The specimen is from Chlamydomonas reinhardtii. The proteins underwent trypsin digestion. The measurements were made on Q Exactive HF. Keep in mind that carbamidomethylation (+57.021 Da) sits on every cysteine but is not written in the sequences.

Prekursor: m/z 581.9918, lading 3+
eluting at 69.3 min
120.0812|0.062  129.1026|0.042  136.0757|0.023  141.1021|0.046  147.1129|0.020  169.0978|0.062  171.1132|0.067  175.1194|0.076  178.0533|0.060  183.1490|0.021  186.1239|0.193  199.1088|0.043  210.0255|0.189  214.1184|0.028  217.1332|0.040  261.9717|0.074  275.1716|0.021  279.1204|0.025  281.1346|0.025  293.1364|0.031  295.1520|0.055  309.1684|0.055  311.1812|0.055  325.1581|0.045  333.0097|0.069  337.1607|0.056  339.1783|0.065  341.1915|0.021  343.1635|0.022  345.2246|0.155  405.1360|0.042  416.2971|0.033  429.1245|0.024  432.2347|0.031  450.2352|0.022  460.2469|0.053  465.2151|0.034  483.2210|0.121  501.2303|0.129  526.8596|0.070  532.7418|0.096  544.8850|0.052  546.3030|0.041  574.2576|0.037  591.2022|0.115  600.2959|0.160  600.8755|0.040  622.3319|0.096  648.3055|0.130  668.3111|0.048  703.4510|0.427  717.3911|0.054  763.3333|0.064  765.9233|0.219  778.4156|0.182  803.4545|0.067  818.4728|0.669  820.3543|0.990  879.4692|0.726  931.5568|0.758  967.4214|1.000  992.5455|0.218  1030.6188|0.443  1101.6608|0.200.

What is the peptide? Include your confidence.
  NVPTGSSAVIDSTVLRK | 99%

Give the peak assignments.
- 129.10: y1-H2O
- 147.11: y1
- 186.12: a2
- 214.12: b2
- 343.16: int. PTGS
- 416.30: y3
- 501.23: int. PTGSSA
- 703.45: y6
- 765.92: y15++
- 818.47: y7
- 931.56: y8
- 1030.62: y9
- 1101.66: y10